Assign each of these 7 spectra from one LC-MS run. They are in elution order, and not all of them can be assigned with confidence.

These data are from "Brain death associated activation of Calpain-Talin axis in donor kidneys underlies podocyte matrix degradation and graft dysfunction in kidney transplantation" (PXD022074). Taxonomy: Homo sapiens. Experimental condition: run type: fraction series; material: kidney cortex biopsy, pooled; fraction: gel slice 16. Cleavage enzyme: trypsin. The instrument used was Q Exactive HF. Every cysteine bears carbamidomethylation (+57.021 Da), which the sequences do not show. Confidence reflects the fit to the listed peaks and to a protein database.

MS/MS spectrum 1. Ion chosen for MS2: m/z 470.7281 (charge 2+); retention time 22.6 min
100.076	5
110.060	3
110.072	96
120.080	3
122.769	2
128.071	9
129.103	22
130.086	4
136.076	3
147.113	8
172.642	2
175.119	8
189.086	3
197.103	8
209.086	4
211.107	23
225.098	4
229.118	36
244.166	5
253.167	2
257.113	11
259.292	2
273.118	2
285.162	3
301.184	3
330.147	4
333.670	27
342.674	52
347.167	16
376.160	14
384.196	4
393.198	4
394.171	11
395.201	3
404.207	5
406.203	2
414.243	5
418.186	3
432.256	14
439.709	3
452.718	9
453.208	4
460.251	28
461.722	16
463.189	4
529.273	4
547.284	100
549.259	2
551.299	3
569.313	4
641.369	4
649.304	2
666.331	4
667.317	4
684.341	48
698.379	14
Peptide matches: {"[Delta:H(2)C(2)]-ETHSIGRD": "85%", "other": "15%"}
Protein's organism: Homo sapiens
Explained peaks: Imm-H at 110.072, a1 at 128.071, internal HS-28 at 197.103, internal HS at 225.098, a2 at 229.118, b2 at 257.113, y2-17 at 273.118, y6-18(2+) at 333.670, y6(2+) at 342.674, y3 at 347.167, b3-18 at 376.160, y7-18(2+) at 384.196, y7(2+) at 393.198, b3 at 394.171, b7-18(2+) at 395.201, b7(2+) at 404.207, internal SIGR at 414.243, y4 at 460.251, precursor-18(2+) at 461.722, b4-18 at 463.189, y5-18 at 529.273, y5 at 547.284, y6-18 at 666.331, y6-17 at 667.317, y6 at 684.341

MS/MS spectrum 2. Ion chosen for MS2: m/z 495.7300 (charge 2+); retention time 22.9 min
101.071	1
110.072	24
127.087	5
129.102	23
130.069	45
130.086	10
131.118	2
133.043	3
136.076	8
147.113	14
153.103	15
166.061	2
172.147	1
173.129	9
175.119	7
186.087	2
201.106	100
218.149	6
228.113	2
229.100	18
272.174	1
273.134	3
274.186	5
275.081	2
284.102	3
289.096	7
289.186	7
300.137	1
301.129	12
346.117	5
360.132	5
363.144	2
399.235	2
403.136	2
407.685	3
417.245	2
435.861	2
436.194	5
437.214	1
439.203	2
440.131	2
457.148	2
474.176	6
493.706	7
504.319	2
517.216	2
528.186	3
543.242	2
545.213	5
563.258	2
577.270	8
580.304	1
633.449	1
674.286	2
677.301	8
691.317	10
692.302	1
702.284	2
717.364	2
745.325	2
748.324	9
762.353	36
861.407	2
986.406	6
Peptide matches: {"[Delta:H(2)C(2)]-AMANCQAAK": "80%", "other": "20%"}
Explained peaks: Imm-Q at 101.071, y1-18 at 129.102, y1-17 at 130.086, Imm-C(cam) at 133.043, y1 at 147.113, internal AN at 186.087, a2 at 201.106, y2 at 218.149, b2 at 229.100, internal NC at 275.081, internal CQ at 289.096, y3 at 289.186, b3 at 300.137, internal ANC at 346.117, internal CQA at 360.132, y4-18 at 399.235, internal NCQ at 403.136, y4 at 417.245, internal ANCQ at 474.176, y5 at 577.270, y6-17 at 674.286, y6 at 691.317, y7-17 at 745.325, y7 at 762.353

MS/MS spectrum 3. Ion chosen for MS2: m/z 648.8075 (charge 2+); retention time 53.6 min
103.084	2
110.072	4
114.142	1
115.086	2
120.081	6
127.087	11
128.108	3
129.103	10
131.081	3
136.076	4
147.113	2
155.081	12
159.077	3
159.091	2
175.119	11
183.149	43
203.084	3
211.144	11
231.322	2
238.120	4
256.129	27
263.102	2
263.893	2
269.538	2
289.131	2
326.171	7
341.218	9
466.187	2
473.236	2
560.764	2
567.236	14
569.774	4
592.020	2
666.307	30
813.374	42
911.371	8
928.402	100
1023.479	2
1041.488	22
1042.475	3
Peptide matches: {"TGPLN[Deamidated]FVTCMR": "99%"}
Protein's organism: Homo sapiens
Explained peaks: Imm-F at 120.081, internal GP-28 at 127.087, a2 at 131.081, internal GP at 155.081, b2 at 159.077, y1 at 175.119, internal PL-28 at 183.149, internal PL at 211.144, b3-18 at 238.120, b3 at 256.129, internal N[Deamidated]F at 263.102, y2-17 at 289.131, internal PLN[Deamidated] at 326.171, y3 at 466.187, internal PLN[Deamidated]F at 473.236, y9-18(2+) at 560.764, y4 at 567.236, y9(2+) at 569.774, y5 at 666.307, y6 at 813.374, y7-17 at 911.371, y7 at 928.402, y8-18 at 1023.479, y8 at 1041.488

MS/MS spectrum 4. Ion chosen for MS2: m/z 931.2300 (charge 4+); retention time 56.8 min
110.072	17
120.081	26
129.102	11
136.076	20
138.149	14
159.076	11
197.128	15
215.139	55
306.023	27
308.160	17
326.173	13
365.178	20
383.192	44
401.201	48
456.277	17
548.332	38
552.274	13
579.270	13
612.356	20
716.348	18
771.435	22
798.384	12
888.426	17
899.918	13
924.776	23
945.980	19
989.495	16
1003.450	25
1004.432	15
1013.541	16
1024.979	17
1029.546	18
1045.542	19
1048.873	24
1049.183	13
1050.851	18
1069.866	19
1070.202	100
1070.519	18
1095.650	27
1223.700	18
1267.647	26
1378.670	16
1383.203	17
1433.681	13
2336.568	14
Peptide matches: {"EITGIGPSTTTETETIAKYEIM[Oxidation]DGAPVKGESIPIR as its M+1 isotope": "90%"}
Protein's organism: Homo sapiens
Explained peaks: Imm-Y at 136.076, internal TG at 159.076, internal PV at 197.128, a2 at 215.139, b3-18 at 326.173, b4-18 at 383.192, b4 at 401.201, y10(2+) at 548.332, y12(2+) at 612.356, y7 at 771.435, y17(2+) at 945.980, y27(3+) at 989.495, y19-64(2+) at 1013.541, y19(2+) at 1045.542, y29(3+) at 1050.851, y30(3+) at 1069.866, y30(3+) iso1 at 1070.202, y10 at 1095.650, y12 at 1223.700, y23(2+) at 1267.647

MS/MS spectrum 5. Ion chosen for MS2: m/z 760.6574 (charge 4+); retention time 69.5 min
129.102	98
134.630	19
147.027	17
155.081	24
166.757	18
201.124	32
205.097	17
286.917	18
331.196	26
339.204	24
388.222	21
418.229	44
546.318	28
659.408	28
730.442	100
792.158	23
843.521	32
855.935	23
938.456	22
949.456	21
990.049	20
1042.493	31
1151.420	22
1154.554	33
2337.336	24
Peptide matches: {"[Delta:H(2)C(2)]-AGIATHFVDSEKLAMLEEDLLALKSPSK": "35%", "other": "65%"}
Explained peaks: y1-18 at 129.102, b2 at 155.081, y3 at 331.196, b4 at 339.204, y4 at 418.229, y5 at 546.318, y6 at 659.408, y7 at 730.442, y8 at 843.521, b16(2+) at 855.935, b9 at 938.456, b19(2+) at 1042.493, b11 at 1154.554

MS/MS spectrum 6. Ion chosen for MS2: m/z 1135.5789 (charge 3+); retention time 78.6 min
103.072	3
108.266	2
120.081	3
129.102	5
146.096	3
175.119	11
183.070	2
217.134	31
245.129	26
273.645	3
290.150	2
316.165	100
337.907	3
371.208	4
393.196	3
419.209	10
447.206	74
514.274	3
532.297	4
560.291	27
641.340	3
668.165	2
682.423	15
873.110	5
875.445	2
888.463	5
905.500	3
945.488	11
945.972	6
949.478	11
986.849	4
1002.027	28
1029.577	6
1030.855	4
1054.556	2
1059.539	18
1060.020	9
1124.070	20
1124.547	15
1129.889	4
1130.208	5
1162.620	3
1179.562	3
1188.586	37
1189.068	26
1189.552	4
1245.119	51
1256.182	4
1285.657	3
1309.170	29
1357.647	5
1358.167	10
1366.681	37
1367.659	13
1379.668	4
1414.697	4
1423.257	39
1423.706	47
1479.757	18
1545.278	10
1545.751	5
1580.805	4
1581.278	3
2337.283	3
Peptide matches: {"[Delta:H(2)C(2)]-AFAMIIDKLEEDINSSMTNSTAASRPPVTLR": "85%", "other": "15%"}
Protein's organism: Homo sapiens
Explained peaks: Imm-F at 120.081, y1 at 175.119, a2 at 217.134, b2 at 245.129, b3 at 316.165, a4 at 419.209, b4 at 447.206, a5 at 532.297, b5 at 560.291, y6 at 682.423, y17(2+) at 888.463, y18(2+) at 945.488, y19(2+) at 1002.027, b9 at 1029.577, y20(2+) at 1059.539, y21(2+) at 1124.070, precursor-17(3+) at 1129.889, y22-18(2+) at 1179.562, y22(2+) at 1188.586, y23(2+) at 1245.119, y24(2+) at 1309.170, y25-17(2+) at 1358.167, y25(2+) at 1366.681, y26-17(2+) at 1414.697, y27(2+) at 1479.757, y28(2+) at 1545.278, y29(2+) at 1580.805

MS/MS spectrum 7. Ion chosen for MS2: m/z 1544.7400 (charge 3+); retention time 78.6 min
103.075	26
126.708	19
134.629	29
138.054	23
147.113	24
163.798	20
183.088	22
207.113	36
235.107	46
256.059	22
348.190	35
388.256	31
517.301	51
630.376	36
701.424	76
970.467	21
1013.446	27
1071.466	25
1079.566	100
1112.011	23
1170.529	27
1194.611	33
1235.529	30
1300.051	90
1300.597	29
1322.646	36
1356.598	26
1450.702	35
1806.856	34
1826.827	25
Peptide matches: {"SFILEEHM[Oxidation]DKINSCFSAN[Deamidated]TVEEIIENLQQDGSSFALEQLK as its M+1 isotope": "45%", "SFILEEHM[Oxidation]DKINSCFSANTVEEIIENLQQDGSSFALEQLK as its M+2 isotope": "30%", "SFILEEHM[Oxidation]DKIN[Deamidated]SCFSANTVEEIIENLQQDGSSFALEQLK as its M+1 isotope": "10%"}
Protein's organism: Homo sapiens
Explained peaks under the best match: y1 at 147.113, a2 at 207.113, b2 at 235.107, b3 at 348.190, y3 at 388.256, y4 at 517.301, y5 at 630.376, y6 at 701.424, b17(2+) at 1013.446, y10 at 1079.566, y11 at 1194.611, b21(2+) at 1235.529, b22(2+) at 1300.051, y12 at 1322.646, b23(2+) at 1356.598, y13 at 1450.702, y16 at 1806.856